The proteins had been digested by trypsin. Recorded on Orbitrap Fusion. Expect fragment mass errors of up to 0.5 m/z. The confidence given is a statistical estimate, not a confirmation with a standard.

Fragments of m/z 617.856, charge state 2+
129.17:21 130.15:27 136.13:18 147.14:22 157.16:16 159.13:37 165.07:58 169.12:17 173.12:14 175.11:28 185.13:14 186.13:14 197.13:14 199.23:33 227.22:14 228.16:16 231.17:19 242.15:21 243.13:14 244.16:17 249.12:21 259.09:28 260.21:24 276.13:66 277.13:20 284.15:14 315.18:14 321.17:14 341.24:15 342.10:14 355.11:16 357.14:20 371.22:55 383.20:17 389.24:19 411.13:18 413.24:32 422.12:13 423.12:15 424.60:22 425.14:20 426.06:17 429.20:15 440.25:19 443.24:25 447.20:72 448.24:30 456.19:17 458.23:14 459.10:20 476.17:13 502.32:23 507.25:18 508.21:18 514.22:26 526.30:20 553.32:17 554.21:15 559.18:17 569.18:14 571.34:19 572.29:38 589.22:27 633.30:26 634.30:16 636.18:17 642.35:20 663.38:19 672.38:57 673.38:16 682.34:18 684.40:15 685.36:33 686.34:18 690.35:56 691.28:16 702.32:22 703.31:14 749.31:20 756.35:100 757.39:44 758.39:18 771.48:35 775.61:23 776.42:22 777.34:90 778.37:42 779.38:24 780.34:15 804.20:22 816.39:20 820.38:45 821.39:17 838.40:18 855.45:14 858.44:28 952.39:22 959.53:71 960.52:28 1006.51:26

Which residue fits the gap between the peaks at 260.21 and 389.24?
The gap amounts to 129.03; the matching residue is glutamate (E) at residue mass 129.04.

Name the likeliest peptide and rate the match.
FQTSVGLIEIK
Chance of being right: 99%

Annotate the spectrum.
147.14 y1
260.21 y2
389.24 y3
502.32 y4
672.38 y6
771.48 y7
858.44 y8
959.53 y9
276.13 b2
242.15 y2-H2O
371.22 y3-H2O
259.09 b2-NH3
447.20 b4-NH3
448.24 b4-NH3 M+1
673.38 y6 M+1
960.52 y9 M+1